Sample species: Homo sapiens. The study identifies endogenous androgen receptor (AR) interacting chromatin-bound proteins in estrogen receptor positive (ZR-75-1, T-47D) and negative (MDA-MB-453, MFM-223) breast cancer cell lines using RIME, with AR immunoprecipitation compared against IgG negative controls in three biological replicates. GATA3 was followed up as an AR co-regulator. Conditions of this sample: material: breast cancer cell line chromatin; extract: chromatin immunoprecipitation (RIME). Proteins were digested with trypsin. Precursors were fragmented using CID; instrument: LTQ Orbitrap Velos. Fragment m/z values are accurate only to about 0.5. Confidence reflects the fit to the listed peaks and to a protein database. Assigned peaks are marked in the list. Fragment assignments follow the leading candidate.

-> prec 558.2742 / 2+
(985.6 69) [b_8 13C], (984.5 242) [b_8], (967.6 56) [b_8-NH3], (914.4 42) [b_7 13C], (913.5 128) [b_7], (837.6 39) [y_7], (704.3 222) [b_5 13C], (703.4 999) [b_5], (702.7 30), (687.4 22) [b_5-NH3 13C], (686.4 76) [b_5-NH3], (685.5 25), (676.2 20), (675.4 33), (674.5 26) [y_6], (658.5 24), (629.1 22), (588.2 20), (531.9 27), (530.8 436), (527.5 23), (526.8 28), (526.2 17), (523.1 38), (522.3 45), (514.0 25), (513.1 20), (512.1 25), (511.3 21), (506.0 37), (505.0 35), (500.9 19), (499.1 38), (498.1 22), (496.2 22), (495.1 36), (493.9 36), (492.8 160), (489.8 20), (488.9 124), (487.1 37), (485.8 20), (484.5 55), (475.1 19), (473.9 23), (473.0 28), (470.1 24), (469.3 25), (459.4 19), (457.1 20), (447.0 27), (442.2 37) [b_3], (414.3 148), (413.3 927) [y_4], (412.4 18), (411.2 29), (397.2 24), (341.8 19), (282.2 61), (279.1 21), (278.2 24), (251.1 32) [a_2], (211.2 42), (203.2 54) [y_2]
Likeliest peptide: DYYNFPLAL
P(correct): 0.99
PTMs: none | Theoretical neutral mass: 1114.5335 Da | Share of listed intensity explained: 58% | Cleavages seen: 5 of 8 | Protein: Androgen receptor (AR, P10275) | Protein positions: 363-371 | Observed mass: 1114.534 Da | Termini: one end was not made by the enzyme | Residues whose order the peaks leave open: D1-Y2, N4-F5, P6-L7